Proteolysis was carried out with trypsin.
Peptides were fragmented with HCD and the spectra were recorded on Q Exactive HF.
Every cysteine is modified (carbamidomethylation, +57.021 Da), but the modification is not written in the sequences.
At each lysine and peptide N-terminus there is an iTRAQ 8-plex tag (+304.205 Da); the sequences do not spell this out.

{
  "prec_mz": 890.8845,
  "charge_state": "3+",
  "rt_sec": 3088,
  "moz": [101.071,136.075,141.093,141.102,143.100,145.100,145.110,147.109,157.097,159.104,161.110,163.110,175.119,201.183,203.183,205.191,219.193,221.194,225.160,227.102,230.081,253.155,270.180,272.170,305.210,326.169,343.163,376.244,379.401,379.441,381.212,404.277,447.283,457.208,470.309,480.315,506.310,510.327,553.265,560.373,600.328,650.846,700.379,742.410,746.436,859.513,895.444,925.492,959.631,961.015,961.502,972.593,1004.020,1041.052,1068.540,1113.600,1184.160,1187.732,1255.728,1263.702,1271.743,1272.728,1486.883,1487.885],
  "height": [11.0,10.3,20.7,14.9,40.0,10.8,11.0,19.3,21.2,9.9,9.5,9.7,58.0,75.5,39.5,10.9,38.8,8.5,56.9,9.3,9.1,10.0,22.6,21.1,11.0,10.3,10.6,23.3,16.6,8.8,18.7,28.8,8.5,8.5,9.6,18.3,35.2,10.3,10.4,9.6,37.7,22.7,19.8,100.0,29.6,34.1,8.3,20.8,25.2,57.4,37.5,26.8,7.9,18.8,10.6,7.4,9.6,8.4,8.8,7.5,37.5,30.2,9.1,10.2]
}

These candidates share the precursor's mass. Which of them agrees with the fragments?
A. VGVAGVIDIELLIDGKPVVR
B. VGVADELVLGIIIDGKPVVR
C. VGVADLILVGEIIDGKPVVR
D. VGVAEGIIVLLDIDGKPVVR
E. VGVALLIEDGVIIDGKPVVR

Answer: C

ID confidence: 99%
Interpreted peaks: 175.119: y1 | 305.210: whole tag | 404.277: b1 | 470.309: y4 | 480.315: y6^2+ | 560.373: b3 | 746.436: b5 | 859.513: b6 | 959.631: y6 | 972.593: b7 | 1187.732: y8 | 1486.883: y11 | 1487.885: y11 iso1